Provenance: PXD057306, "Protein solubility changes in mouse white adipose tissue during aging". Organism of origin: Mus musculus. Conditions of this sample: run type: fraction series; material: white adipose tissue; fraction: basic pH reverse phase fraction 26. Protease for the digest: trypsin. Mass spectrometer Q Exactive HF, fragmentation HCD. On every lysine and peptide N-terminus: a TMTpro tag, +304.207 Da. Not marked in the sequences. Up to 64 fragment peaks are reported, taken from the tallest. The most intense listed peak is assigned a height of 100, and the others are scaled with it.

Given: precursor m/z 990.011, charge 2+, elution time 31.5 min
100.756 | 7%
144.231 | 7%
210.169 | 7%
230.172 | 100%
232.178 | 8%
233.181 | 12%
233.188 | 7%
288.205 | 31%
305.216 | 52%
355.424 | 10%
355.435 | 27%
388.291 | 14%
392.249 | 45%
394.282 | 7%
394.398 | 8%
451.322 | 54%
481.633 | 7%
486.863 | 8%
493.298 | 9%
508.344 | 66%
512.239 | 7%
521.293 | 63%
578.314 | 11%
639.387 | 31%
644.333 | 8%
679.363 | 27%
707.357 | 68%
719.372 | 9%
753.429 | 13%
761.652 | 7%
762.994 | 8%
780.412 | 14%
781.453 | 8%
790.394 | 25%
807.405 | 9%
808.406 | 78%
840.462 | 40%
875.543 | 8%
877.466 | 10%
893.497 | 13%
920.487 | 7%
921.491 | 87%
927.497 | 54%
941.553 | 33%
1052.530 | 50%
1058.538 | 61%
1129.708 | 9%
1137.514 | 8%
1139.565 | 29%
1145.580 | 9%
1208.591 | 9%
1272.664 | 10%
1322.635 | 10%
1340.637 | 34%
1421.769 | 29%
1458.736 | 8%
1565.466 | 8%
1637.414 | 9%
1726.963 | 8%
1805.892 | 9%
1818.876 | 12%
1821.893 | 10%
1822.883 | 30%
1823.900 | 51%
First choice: SEGETIMSSNMGK (0.99)
PTMs: only the fixed ones; Calculated mass: 1977.9997 Da; Matched intensity: 63%; Backbone bonds with an ion: 12 of 12; Protein: Coatomer subunit delta (Arcn1, Q5XJY5); Species: Mus musculus; Residues whose order the peaks leave open: none
Identified fragments: 305.216 -> tag ion | 392.249 -> b1 | 451.322 -> y1 | 493.298 -> a2 | 508.344 -> y2 | 521.293 -> b2 | 578.314 -> b3 | 639.387 -> y3 | 679.363 -> a4 | 707.357 -> b4 | 753.429 -> y4 | 780.412 -> a5 | 790.394 -> b5-H2O | 808.406 -> b5 | 840.462 -> y5 | 893.497 -> a6 | 921.491 -> b6 | 927.497 -> y6 | 1052.530 -> b7 | 1058.538 -> y7 | 1139.565 -> b8 | 1208.591 -> b9-H2O | 1272.664 -> y9 | 1322.635 -> b10-H2O | 1340.637 -> b10 | 1458.736 -> y11